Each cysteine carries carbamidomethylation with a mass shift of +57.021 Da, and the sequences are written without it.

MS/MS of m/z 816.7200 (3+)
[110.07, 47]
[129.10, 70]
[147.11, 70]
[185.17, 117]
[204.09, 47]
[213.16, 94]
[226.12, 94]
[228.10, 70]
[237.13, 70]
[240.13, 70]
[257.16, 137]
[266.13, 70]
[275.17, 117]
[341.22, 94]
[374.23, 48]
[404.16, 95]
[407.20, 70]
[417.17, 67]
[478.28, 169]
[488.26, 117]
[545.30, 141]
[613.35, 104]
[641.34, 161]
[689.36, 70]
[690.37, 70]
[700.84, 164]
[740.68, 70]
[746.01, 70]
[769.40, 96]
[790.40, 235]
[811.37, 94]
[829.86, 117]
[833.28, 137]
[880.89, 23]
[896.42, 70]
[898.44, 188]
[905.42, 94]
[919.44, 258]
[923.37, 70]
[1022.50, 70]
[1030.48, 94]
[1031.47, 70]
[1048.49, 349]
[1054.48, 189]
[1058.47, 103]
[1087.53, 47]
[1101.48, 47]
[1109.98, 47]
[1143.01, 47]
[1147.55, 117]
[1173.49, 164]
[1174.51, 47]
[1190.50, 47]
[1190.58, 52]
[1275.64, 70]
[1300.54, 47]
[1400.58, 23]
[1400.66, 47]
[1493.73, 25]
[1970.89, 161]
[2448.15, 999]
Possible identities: {"VLQHYQECDKVEETGSGNVQK": "99%"}
Elemental formula: C102H162N30O38S | Mass error: -0.2 ppm | Explained intensity: 74% | Order not fixed by the main ion series: V1-L2, G15-S16, G17-N18
Peak labels:
precursor: 2448.15
y10: 1048.49
y9: 919.44
y8: 790.40
y18 2+: 1054.48
b7: 898.44
b4: 478.28
b9: 1173.49
b11 2+: 700.84
b5: 641.34
y17: 1970.89
y5: 545.30
y2-H2O: 257.16
a2: 185.17
y2: 275.17
y11: 1147.55
a5: 613.35
b8: 1058.47
b6: 769.40
internal CDK: 404.16
b2: 213.16
b3: 341.22
y10-H2O: 1030.48
y10-NH3: 1031.47
y1-H2O: 129.10
y1: 147.11
internal QH: 266.13
y7: 689.36
y19 3+: 746.01
y12: 1275.64
y3: 374.23
immonium H: 110.07
y19-NH3 2+: 1109.98
b20-NH3 2+: 1143.01
b11: 1400.66

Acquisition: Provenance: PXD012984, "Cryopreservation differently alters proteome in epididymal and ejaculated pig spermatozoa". Sample organism: Sus scrofa domesticus. Sperm pellets extracted in urea/thiourea/CHAPS buffer, cleaned by 1D SDS-PAGE, in-gel trypsin digestion; nanoLC C18 180 min gradient on TripleTOF 5600, data-dependent acquisition for the spectral library and SWATH for quantification. Recorded for this sample: material: spermatozoa. For digestion, trypsin was used. Spectrometer: TripleTOF 5600.